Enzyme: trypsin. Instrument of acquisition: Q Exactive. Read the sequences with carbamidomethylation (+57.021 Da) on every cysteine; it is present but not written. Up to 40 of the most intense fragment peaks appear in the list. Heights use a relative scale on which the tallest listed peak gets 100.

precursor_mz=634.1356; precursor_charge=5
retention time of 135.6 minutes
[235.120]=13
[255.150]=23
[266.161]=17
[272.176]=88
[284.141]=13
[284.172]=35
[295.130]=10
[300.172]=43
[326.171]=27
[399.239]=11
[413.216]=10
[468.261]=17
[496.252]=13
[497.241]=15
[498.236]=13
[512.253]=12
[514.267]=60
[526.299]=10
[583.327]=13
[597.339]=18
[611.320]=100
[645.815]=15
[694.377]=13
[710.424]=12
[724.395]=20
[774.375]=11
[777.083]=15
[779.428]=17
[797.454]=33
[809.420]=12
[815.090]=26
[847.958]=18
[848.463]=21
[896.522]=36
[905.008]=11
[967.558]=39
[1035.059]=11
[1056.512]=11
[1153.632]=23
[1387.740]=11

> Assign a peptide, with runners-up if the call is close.
1. WIVDPLDGTTNFLHGLPHWAVSIALEHK 0.99

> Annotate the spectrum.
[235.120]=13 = PH internal
[255.150]=23 = none
[266.161]=17 = y2-H2O
[272.176]=88 = a2
[284.141]=13 = none
[284.172]=35 = y2
[295.130]=10 = none
[300.172]=43 = b2
[326.171]=27 = DPL internal
[399.239]=11 = b3
[413.216]=10 = y3
[468.261]=17 = none
[496.252]=13 = b4-H2O
[497.241]=15 = none
[498.236]=13 = none
[512.253]=12 = none
[514.267]=60 = b4
[526.299]=10 = y4
[583.327]=13 = a5
[597.339]=18 = y5
[611.320]=100 = b5
[645.815]=15 = none
[694.377]=13 = y12(2+)
[710.424]=12 = y6
[724.395]=20 = b6
[774.375]=11 = none
[777.083]=15 = none
[779.428]=17 = y14(2+)
[797.454]=33 = y7
[809.420]=12 = none
[815.090]=26 = y22(3+)
[847.958]=18 = y15(2+)
[848.463]=21 = y15(2+) 13C
[896.522]=36 = y8
[905.008]=11 = none
[967.558]=39 = y9
[1035.059]=11 = y18(2+)
[1056.512]=11 = none
[1153.632]=23 = y10
[1387.740]=11 = y12

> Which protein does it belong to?
Inositol-1-monophosphatase (Pden_0707, A1AZX5), residues 82 to 109.

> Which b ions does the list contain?
b2, b3, b4, b5 and b6.